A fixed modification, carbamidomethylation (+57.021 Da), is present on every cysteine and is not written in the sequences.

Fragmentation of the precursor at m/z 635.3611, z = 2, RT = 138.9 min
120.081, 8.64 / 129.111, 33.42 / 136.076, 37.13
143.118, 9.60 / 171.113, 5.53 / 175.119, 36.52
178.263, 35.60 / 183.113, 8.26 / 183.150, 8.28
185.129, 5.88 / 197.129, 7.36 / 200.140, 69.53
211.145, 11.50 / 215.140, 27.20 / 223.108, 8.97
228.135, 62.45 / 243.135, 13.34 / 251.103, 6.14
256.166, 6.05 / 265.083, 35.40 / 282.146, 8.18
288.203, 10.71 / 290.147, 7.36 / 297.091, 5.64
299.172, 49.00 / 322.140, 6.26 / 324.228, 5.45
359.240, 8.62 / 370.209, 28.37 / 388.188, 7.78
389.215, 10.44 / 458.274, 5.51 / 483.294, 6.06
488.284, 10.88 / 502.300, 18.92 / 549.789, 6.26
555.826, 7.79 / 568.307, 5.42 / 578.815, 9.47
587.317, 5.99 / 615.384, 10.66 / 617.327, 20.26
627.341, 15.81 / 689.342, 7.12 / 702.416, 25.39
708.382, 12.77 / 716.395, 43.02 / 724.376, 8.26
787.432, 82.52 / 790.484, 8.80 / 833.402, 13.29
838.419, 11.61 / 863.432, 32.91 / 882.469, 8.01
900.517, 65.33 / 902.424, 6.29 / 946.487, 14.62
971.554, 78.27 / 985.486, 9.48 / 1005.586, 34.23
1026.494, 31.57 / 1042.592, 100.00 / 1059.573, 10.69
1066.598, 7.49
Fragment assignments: 175.119: y1 | 288.203: y2 | 359.240: y3 | 488.284: y4 | 617.327: y5 | 716.395: y6 | 787.432: y7 | 900.517: y8 | 971.554: y9 | 1042.592: y10 | 228.135: b2 | 299.172: b3 | 370.209: b4 | 483.294: b5 | 282.146: b3-NH3 | 200.140: a2 | 143.118: internal AV-CO | 171.113: internal AV | 185.129: internal LA | 256.166: internal LAA
What it could be:
1. NLAALAVEEAIR, 0.99
Molecular formula: C55H96N16O18; Theoretical neutral mass: 1268.7089 Da; Precursor error: -0.9 ppm; Backbone bonds with an ion: 10 of 11; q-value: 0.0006; Stretches of unproven order: N1-L2

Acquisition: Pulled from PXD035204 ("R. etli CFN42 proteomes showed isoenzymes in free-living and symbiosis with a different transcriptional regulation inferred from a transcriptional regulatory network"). The material is from Rhizobium etli CFN 42. Sample conditions: strain: CFN42; material: free-living cells; setting: free-living culture; time: 6 h growth; medium: minimal medium with ammonium chloride and succinate. The enzyme used for digestion was trypsin. Instrument: LTQ, HCD.